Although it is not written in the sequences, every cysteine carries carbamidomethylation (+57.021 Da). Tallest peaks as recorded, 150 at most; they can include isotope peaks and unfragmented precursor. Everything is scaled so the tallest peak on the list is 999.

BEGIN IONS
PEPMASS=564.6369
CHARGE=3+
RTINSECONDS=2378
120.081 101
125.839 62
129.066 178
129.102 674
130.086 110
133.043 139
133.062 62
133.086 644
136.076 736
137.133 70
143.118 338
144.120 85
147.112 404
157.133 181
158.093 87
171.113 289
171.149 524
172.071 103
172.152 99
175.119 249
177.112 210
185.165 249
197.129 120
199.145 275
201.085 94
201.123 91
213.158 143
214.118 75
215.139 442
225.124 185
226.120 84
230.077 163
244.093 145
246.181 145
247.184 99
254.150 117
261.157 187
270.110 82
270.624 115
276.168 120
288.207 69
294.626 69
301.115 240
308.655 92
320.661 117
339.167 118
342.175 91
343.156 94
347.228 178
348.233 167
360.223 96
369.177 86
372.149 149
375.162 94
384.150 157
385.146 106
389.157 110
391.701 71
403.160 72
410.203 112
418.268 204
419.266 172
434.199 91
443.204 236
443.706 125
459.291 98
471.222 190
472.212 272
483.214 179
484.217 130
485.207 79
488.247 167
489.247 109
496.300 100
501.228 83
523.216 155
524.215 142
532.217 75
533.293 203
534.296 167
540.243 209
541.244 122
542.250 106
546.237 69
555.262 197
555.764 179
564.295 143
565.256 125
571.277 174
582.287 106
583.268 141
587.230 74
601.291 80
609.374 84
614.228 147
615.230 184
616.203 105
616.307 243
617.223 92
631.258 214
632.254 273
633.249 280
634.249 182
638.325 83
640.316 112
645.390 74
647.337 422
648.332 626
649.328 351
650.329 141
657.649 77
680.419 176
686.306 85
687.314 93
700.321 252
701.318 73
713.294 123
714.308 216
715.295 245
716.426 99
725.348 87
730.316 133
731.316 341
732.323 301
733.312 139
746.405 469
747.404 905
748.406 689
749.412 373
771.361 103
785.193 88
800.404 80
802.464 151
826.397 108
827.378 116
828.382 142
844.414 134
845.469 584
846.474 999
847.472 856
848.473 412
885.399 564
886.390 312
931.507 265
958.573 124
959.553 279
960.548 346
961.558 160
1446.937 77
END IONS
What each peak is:
129.102 → y1-18
130.086 → y1-17
136.076 → imm Y
147.112 → y1
225.124 → b2-17
261.157 → y2
360.223 → y3
459.291 → y4
645.390 → y6
716.426 → y7
845.469 → y8
Likeliest peptide: QIVTNAGYEASVVVNK (0.90)
Error: -0.1 ppm
Matched intensity: 11%
Cleavages seen: 7 of 15
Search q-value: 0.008
From protein: Chaperonin GroEL (groEL, Q5ZXP3)
Species: Legionella pneumophila
Likely interfering peptide: VAGNECVIVVNDATVK (3+), giving b2 171.113, y2 246.181, b4 342.175, y3 347.228, y4 418.268, b5 471.222, y5 533.293, y6 647.337, b7 730.316, y7 746.405

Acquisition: The study covers Legionella pneumophila subsp. pneumophila and Legionella pneumophila subsp. pneumophila str. Philadelphia 1. Sample conditions: strain: Philadelphia 1 (ATCC 33152); extract: StrepXT affinity purification, SDS-PAGE gel band. The protein sample was treated with trypsin for digestion. Instrument for these spectra: Orbitrap Exploris 240.